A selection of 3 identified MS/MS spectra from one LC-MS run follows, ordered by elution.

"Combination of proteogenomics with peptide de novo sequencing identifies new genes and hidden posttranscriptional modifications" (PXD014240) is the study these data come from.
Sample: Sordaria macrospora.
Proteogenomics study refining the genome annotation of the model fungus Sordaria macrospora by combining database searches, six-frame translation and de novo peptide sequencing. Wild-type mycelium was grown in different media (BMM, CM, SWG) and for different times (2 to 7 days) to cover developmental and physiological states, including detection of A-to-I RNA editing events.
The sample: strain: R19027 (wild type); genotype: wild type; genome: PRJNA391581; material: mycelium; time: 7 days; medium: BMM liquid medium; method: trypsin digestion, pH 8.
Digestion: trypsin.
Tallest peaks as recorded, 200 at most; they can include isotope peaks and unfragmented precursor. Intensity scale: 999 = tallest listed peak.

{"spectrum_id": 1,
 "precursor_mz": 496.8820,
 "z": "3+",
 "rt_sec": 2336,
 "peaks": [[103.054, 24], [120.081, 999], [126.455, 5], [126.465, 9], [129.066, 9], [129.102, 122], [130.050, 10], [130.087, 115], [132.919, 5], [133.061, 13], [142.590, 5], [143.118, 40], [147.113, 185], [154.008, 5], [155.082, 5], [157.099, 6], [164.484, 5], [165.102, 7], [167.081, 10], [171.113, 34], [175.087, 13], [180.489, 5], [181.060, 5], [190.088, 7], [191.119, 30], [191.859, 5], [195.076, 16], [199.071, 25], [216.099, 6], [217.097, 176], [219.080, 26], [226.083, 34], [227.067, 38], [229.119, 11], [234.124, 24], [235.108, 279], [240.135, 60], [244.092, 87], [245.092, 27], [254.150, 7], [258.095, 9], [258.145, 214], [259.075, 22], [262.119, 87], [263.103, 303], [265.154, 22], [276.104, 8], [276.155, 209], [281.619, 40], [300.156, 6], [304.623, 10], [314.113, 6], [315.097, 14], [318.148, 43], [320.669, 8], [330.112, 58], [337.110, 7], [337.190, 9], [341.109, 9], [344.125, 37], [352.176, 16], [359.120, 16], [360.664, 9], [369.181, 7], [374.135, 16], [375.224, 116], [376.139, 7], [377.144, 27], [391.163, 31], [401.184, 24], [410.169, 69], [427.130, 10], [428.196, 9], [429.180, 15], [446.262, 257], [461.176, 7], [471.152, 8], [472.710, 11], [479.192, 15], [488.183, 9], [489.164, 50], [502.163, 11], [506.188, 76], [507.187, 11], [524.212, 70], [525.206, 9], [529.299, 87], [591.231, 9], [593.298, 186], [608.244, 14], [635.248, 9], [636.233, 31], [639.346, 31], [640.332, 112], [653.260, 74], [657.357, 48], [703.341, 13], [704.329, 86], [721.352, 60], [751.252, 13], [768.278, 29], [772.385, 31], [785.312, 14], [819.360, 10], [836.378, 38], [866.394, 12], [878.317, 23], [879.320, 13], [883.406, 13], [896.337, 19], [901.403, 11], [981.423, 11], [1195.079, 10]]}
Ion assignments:
- 147.11: y1
- 276.16: y2
- 375.22: y3
- 446.26: y4
- 593.30: y5
- 721.35: y6
- 836.38: y7
- 263.10: b2
- 410.17: b3
- 524.21: b4
- 653.26: b5
- 768.28: b6
- 896.34: b7
- 129.10: y1-H2O
- 130.09: y1-NH3
- 258.15: y2-H2O
- 529.30: y5-CH4SO
- 657.36: y6-CH4SO
- 703.34: y6-H2O
- 704.33: y6-NH3
- 352.18: y6-H2O++
- 772.39: y7-CH4SO
- 819.36: y7-NH3
- 245.09: b2-H2O
- 635.25: b5-H2O
- 636.23: b5-NH3
- 751.25: b6-NH3
- 878.32: b7-H2O
- 235.11: a2
- 143.12: internal AV-CO
- 171.11: internal AV
- 216.10: internal NE-CO
- 219.08: internal M[+15.9949]A
- 226.08: internal NE-H2O
- 229.12: internal VE
- 234.12: internal FN-CO
- 244.09: internal NE
- 262.12: internal FN
- 300.16: internal AVE
- 318.15: internal M[+15.9949]AV
- 341.11: internal NED-H2O
- 359.12: internal NED
- 377.14: internal DFN
- 391.16: internal FNE
- 506.19: internal DFNE
- 120.08: imm(F)
- 507.19: internal DFNE 13C
- 879.32: b7-H2O 13C
Candidate: FDFNEDQM[+15.9949]AVEK (very strong, 99%)
Modified residues: oxidation on M8; Monoisotopic mass: 1487.6239 Da; Share of listed intensity explained: 78%; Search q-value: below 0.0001; Organism: Sordaria macrospora

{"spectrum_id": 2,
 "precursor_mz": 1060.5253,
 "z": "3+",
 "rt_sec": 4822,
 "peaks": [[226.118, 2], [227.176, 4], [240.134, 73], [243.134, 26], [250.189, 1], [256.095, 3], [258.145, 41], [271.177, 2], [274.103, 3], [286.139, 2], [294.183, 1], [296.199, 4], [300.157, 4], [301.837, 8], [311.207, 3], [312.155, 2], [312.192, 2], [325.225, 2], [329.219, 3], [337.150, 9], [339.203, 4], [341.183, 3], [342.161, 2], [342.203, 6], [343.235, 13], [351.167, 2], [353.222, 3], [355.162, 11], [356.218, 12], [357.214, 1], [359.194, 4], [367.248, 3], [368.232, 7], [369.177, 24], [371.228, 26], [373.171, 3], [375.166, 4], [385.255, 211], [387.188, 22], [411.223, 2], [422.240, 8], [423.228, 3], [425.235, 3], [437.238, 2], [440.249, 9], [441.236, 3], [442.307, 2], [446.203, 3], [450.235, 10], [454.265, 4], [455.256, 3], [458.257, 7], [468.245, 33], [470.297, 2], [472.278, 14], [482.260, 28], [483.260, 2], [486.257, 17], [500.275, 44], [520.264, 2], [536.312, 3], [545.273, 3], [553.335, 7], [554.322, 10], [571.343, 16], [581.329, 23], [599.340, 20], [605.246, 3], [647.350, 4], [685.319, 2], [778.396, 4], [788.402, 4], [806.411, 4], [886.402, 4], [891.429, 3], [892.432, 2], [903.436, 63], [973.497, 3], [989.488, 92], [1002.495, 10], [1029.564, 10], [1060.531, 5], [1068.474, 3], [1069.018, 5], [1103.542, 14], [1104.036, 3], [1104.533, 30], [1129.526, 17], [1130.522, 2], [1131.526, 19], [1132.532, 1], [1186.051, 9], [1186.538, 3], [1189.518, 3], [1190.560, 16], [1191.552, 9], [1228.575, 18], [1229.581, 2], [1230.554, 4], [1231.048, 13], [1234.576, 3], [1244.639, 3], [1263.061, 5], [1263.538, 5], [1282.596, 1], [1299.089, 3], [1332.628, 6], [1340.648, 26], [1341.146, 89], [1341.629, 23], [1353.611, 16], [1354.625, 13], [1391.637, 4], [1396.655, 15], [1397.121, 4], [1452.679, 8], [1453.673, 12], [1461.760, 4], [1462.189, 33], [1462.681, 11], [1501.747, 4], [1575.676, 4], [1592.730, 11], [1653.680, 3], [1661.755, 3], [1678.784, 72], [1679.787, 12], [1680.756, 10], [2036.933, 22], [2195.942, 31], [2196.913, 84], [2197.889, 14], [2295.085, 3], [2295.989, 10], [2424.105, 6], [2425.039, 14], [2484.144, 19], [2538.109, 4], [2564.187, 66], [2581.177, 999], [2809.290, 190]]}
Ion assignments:
- 385.26: y3
- 647.35: y5
- 778.40: y6
- 989.49: y8
- 1103.54: y9
- 1190.56: y10
- 1353.61: y11
- 1452.68: y12
- 1678.78: y14
- 2036.93: y17
- 2484.14: y21
- 2581.18: y22
- 2809.29: y24
- 258.15: b3
- 371.23: b4
- 500.28: b5
- 599.34: b6
- 973.50: b9
- 1501.75: b14
- 1340.65: b24++
- 271.18: y2-NH3
- 367.25: y3-H2O
- 368.23: y3-NH3
- 1661.76: y14-NH3
- 2564.19: y22-NH3
- 1282.60: y22-NH3++
- 1396.66: y24-NH3++
- 240.13: b3-H2O
- 353.22: b4-H2O
- 482.26: b5-H2O
- 581.33: b6-H2O
- 343.24: a4
- 472.28: a5
- 571.34: a6
- 227.18: internal II
- 243.13: internal IE
- 342.20: internal IEV
- 356.22: internal IIE
- 375.17: internal PNY
- 446.20: internal PNYA
- 545.27: internal PNYAV
- 483.26: b5-H2O 13C
- 1354.63: y11 13C
- 1453.67: y12 13C
- 1679.79: y14 13C
Candidate: GSIIEVPNYAVSRDPEVYSNPNMFDPLR (strong, 90%)
Modified residues: none; Monoisotopic mass: 3178.5393 Da; Share of listed intensity explained: 71%; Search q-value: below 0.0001; Organism: Sordaria macrospora

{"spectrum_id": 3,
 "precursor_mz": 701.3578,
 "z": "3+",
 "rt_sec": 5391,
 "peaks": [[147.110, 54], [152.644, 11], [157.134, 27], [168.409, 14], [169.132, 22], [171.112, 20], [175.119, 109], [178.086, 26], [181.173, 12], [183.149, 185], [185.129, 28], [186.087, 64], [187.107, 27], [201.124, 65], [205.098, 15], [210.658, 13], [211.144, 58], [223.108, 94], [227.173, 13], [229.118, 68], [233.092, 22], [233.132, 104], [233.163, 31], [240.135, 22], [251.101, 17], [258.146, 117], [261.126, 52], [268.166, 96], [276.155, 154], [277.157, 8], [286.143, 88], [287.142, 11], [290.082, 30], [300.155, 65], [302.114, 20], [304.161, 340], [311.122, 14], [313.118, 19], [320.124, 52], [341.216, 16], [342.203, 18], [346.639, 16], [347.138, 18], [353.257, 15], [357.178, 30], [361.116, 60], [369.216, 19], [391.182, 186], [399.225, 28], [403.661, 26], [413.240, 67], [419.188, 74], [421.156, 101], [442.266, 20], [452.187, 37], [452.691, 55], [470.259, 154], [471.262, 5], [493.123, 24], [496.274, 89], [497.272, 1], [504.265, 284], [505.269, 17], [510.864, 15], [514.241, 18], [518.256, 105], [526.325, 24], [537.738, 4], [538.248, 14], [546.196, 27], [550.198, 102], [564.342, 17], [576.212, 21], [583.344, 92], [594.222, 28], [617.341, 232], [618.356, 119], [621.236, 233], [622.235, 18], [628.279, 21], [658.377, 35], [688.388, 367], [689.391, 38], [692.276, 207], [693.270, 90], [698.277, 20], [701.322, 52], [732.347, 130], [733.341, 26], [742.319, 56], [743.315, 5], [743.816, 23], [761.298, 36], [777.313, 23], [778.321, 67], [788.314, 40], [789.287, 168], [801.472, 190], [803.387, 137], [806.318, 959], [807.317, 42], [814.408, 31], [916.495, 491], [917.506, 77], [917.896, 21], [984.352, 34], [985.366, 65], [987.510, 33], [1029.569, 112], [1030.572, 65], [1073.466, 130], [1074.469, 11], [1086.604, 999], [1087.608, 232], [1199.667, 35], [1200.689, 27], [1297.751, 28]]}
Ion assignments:
- 147.11: y1
- 276.16: y2
- 391.18: y3
- 504.27: y4
- 617.34: y5
- 688.39: y6
- 801.47: y7
- 916.50: y8
- 1029.57: y9
- 1086.60: y10
- 261.13: b2
- 421.16: b3
- 550.20: b4
- 621.24: b5
- 692.28: b6
- 806.32: b7
- 1073.47: b10
- 258.15: y2-H2O
- 628.28: b6-CH4SO
- 742.32: b7-CH4SO
- 788.31: b7-H2O
- 789.29: b7-NH3
- 233.13: a2
- 778.32: a7
- 157.13: internal IA-CO
- 171.11: internal LG
- 183.15: internal PL-CO
- 185.13: internal IA
- 186.09: internal AN
- 201.12: internal ID-CO
- 211.14: internal PL
- 227.17: internal IL
- 229.12: internal ID
- 268.17: internal PLG
- 290.08: internal C[+57.0215]E
- 300.16: internal DIA
- 342.20: internal IDI
- 361.12: internal C[+57.0215]EA
- 399.23: internal LGID
- 413.24: internal IDIA
- 496.27: internal PLGID
- 277.16: y2 13C
- 505.27: y4 13C
- 622.24: b5 13C
- 689.39: y6 13C
- 807.32: b7 13C
- 917.51: y8 13C
- 1030.57: y9 13C
- 1074.47: b10 13C
- 1087.61: y10 13C
Candidate: M[+15.9949]LC[+57.0215]EAANPLGIDIAILDEK (very strong, 99%)
Modified residues: oxidation on M1 and carbamidomethylation on C3; Monoisotopic mass: 2101.0435 Da; Share of listed intensity explained: 71%; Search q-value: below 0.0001; Organism: Sordaria macrospora